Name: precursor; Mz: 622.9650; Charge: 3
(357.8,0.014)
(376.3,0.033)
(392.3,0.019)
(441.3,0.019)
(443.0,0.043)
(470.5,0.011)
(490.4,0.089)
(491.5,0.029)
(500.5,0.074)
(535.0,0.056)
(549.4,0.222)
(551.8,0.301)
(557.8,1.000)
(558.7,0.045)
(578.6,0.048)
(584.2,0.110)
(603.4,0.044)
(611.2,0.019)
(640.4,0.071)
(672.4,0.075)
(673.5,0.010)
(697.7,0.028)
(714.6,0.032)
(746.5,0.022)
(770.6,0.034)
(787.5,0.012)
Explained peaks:
376.3  y1
603.4  y3
770.6  y4
672.4  y4-H3PO4
787.5  y5-H3PO4
443.0  b6-H3PO4++
500.5  b7-H3PO4++
584.2  b8-H3PO4++
490.4  y2 or b2
549.4  b7++ or a3
673.5  y4-H3PO4 13C
Candidate sequences:
1. [+229.1629]-FLSHS[+79.9663]TDS[+79.9663]LNK[+229.1629] | 0.75
2. [+229.1629]-FLS[+79.9663]HSTDS[+79.9663]LNK[+229.1629] | 0.20
Organism: Homo sapiens

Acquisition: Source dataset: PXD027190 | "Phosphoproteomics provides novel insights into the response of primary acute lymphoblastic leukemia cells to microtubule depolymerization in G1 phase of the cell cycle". Biological source: Homo sapiens. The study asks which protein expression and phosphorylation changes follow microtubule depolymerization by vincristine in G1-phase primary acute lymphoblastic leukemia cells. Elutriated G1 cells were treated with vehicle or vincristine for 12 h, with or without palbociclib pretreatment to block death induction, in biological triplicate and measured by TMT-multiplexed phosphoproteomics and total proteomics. Sample conditions: strain: ALL-5 primary acute lymphoblastic leukemia cells; material: cells (G1 phase, elutriated); health: acute lymphoblastic leukemia; medium: Iscove's Modified Dulbecco's Medium with supplements; extract: phosphopeptide enriched (TiO2 and Fe-NTA). Digestion: trypsin. For these measurements the instrument was Orbitrap Fusion Lumos. Fragment tolerance: 0.5 m/z.